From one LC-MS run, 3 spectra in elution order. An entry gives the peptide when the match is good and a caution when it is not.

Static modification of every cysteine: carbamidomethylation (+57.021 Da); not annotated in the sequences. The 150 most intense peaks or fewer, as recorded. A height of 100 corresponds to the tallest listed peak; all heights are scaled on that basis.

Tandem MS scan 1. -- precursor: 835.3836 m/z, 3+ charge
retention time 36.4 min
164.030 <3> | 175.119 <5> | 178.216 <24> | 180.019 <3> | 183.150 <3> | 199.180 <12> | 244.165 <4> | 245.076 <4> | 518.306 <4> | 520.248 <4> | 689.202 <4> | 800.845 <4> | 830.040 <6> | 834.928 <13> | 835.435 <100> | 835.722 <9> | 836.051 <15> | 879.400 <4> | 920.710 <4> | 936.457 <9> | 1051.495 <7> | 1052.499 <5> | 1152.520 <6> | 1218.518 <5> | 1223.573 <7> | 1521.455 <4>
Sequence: unidentified

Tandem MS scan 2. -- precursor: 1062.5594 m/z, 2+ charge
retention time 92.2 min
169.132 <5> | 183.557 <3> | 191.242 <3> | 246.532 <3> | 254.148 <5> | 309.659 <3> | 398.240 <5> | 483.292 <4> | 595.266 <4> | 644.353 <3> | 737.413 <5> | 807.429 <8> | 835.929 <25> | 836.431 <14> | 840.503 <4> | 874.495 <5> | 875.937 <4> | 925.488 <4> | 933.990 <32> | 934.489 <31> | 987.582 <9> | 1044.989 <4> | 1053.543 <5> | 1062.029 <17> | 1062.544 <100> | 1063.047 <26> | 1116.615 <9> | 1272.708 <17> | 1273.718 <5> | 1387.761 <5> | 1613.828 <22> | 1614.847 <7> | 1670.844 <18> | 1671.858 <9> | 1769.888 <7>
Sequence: not identified

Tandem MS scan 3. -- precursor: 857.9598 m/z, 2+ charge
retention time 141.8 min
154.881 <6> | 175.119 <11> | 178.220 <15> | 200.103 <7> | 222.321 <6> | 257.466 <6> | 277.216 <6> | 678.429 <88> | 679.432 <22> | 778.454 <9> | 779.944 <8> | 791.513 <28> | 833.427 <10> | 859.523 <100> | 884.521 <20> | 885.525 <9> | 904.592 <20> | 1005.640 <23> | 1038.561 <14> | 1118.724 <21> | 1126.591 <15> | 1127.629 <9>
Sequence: no confident match

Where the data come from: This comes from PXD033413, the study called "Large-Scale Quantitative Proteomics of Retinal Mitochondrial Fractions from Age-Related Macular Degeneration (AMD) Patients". Organism: Homo sapiens. Sample details: material: retinal pigment epithelium, organelle-enriched fraction; clinical group: early AMD (Minnesota Grading System stage 2). Digestion enzyme: trypsin. Mass spectrometer used: Orbitrap Fusion Lumos.